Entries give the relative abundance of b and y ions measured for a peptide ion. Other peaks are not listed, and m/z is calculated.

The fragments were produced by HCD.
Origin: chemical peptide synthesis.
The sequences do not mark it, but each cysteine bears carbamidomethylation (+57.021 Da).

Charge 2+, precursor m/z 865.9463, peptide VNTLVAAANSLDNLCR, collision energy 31
175.119(355) = y1
214.119(320) = b2
315.166(593) = b3
335.150(90) = y2
428.250(276) = b4
448.234(39) = y3
496.235(5) = y8++
527.319(103) = b5
562.277(305) = y4
598.356(30) = b6
669.393(30) = b7
677.304(91) = y5
740.430(4) = b8
759.391(7) = y14++
790.388(55) = y6
877.420(141) = y7
941.505(5) = b10
991.463(248) = y8
1054.589(1) = b11
1062.500(404) = y9
1133.537(518) = y10
1169.616(3) = b12
1204.574(999) = y11
1303.642(305) = y12
1416.726(65) = y13
1517.774(73) = y14

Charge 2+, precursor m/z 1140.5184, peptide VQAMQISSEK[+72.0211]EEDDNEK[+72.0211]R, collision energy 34
175.119(321) = y1
228.134(653) = b2
299.171(884) = b3
375.235(382) = y2
430.212(124) = b4
618.321(608) = y4
733.348(306) = y5
848.374(137) = y6
977.417(247) = y7
1106.460(380) = y8
1306.576(442) = y9
1435.618(197) = y10
1522.650(274) = y11
1609.682(999) = y12
1722.766(276) = y13

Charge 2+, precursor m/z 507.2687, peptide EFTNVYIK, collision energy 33
147.113(999) = y1
260.197(580) = y2
277.118(277) = b2
423.260(859) = y3
522.329(402) = y4
636.372(460) = y5
737.419(819) = y6
884.488(55) = y7

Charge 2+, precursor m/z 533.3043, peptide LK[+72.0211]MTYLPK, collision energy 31
147.113(286) = y1
244.166(999) = y2
314.207(618) = b2
357.250(79) = y3
376.704(39) = y6++
445.248(84) = b3
476.762(116) = y7++
520.313(79) = y4
546.296(97) = b4
621.361(160) = y5
709.359(60) = b5
752.401(627) = y6
919.496(12) = b7
952.517(234) = y7

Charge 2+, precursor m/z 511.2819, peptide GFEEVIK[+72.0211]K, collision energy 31
147.113(663) = y1
205.097(988) = b2
334.140(145) = b3
347.229(999) = y2
409.237(84) = y6++
460.313(617) = y3
463.182(110) = b4
559.381(553) = y4
562.251(23) = b5
688.424(577) = y5
817.467(738) = y6
875.451(27) = b7

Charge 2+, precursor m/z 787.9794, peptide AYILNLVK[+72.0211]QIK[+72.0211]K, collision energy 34
147.113(76) = y1
235.108(365) = b2
347.229(170) = y2
348.192(187) = b3
460.313(82) = y3
461.276(21) = b4
500.824(5) = y7++
575.319(24) = b5
588.372(85) = y4
688.403(30) = b6
787.471(86) = b7
788.488(999) = y5
887.556(210) = y6
1000.640(109) = y7
1114.683(208) = y8
1227.767(129) = y9
1340.851(27) = y10

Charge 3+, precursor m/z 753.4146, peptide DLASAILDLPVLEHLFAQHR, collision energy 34
175.119(360) = y1
229.118(999) = b2
300.155(390) = b3
312.178(142) = y2
387.187(206) = b4
454.746(93) = y7++
458.225(196) = b5
511.274(198) = y4
571.309(123) = b6
575.809(126) = y9++
658.342(309) = y5
673.870(856) = y11++
730.412(277) = y12++
771.426(271) = y6
787.926(120) = y13++
844.468(165) = y14++
901.010(83) = y15++
908.485(443) = y7
936.528(54) = y16++
1037.528(346) = y8
1150.612(322) = y9
1249.680(175) = y10
1346.733(928) = y11
1459.817(75) = y12
1574.844(122) = y13

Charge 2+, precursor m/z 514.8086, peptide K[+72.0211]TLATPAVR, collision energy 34
175.119(381) = y1
274.187(57) = y2
302.171(241) = b2
414.751(16) = y8++
415.255(113) = b3
442.277(305) = y4
486.292(16) = b4
543.325(250) = y5
614.362(597) = y6
727.446(999) = y7
828.494(515) = y8

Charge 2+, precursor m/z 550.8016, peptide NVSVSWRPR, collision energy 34
175.119(999) = y1
214.119(781) = b2
272.172(345) = y2
301.151(123) = b3
444.246(452) = y7++
493.780(195) = y8++
614.352(219) = y4
701.384(332) = y5
800.453(192) = y6
829.432(167) = b7
887.485(783) = y7

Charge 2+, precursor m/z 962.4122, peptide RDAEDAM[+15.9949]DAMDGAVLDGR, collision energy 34
175.119(331) = y1
232.140(999) = y2
272.135(123) = b2
347.167(71) = y3
472.215(135) = b4
587.242(603) = b5
687.378(873) = y7
920.341(106) = b8
1004.483(440) = y10
1119.510(67) = y11
1237.446(161) = b11
1692.684(90) = b16

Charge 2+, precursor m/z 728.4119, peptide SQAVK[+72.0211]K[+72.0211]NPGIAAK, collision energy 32
147.113(74) = y1
216.098(999) = b2
218.150(79) = y2
287.135(468) = b3
289.187(102) = y3
386.203(108) = b4
459.293(55) = y5
535.814(90) = y9++
556.345(150) = y6
585.348(23) = y10++
586.320(32) = b5
670.388(248) = y7
870.504(184) = y8
1070.620(90) = y9
1169.689(49) = y10
1240.726(62) = y11

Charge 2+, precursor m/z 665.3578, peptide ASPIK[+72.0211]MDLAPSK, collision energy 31
147.113(211) = y1
159.076(166) = b2
234.145(121) = y2
256.129(124) = b3
331.198(805) = y3
369.213(55) = b4
381.197(3) = y7++
402.235(184) = y4
481.255(28) = y8++
500.263(21) = b9++
515.319(115) = y5
537.797(47) = y9++
569.329(44) = b5
586.323(999) = y10++
629.839(77) = y11++
630.346(150) = y6
700.370(15) = b6
761.386(331) = y7
815.397(34) = b7
928.481(60) = b8
961.502(507) = y8
999.518(11) = b9
1074.586(136) = y9
1171.639(136) = y10